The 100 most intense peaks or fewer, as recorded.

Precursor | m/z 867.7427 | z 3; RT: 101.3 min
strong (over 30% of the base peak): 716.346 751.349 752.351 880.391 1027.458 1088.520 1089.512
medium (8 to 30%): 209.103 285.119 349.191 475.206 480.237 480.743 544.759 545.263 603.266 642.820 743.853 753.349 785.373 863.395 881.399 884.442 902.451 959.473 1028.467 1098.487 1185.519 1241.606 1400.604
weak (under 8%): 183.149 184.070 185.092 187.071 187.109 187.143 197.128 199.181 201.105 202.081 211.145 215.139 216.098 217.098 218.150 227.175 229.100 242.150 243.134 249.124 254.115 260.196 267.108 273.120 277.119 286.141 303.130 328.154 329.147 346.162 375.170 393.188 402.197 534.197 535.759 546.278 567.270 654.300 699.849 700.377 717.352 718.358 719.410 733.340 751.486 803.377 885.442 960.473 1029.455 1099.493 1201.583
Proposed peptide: AHHEQLSVGEITNSAFEPSSMMAK (confidence 99%)
Modified residues: none | Monoisotopic mass: 2600.1999 Da | Precursor mass error: +2.4 ppm | Explained intensity: 84% | Bond coverage: 20 of 23 | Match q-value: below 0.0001 | Precursor neutral mass: 2600.206 Da | Order not shown by the fragments: A1-H2, T12-N13, A23-K24
Fragment matches:
- 184.070: int(NS-H2O)
- 185.092: int(PS)
- 187.071: int(GE)
- 187.109: int(SV)
- 187.143: int(IT-CO)
- 197.128: int(IT-H2O)
- 202.081: int(NS)
- 209.103: b2
- 215.139: int(IT)
- 216.098: int(TN)
- 218.150: y2
- 229.100: b4-H2O++
- 242.150: int(QL)
- 243.134: int(EI)
- 249.124: int(FE-CO)
- 267.108: int(HE)
- 273.120: int(NSA)
- 277.119: int(FE)
- 285.119: int(TNS-H2O)
- 286.141: int(VGE)
- 303.130: int(TNS)
- 328.154: b3-H2O
- 346.162: b3
- 349.191: y3
- 393.188: b7-H2O++
- 402.197: b7++
- 475.206: b4
- 480.237: y4
- 535.759: b10-H2O++
- 544.759: b10++
- 545.263: b10++ isotope
- 567.270: y5
- 603.266: b5
- 642.820: b12-H2O++
- 654.300: y6
- 699.849: b13-H2O++
- 716.346: b6
- 717.352: b6 isotope
- 733.340: y7-H2O
- 743.853: b14-NH3++
- 751.349: y7
- 752.351: y7 isotope
- 753.349: y7 2nd isotope
- 785.373: b7-H2O
- 803.377: b7
- 880.391: y8
- 881.399: y8 isotope
- 884.442: b8-H2O
- 885.442: b8-H2O isotope
- 902.451: b8
- 959.473: b9
- 960.473: b9 isotope
- 1027.458: y9
- 1028.467: y9 isotope
- 1088.520: b10
- 1098.487: y10
- 1099.493: y10 isotope
- 1185.519: y11
- 1201.583: b11
- 1400.604: y13

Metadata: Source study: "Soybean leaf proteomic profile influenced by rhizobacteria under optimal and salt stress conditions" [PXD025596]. The sample was taken from Glycine max. Leaf protein extracted with a plant total protein kit after methanol/acetone washes, tryptic digestion, shotgun LC-MS/MS on Orbitrap, Mascot search against soybean RefSeq. Sample conditions: material: leaf; setting: growth chamber, vermiculite; time: 28 days after planting. The protease used was trypsin. MS instrument: Q Exactive HF.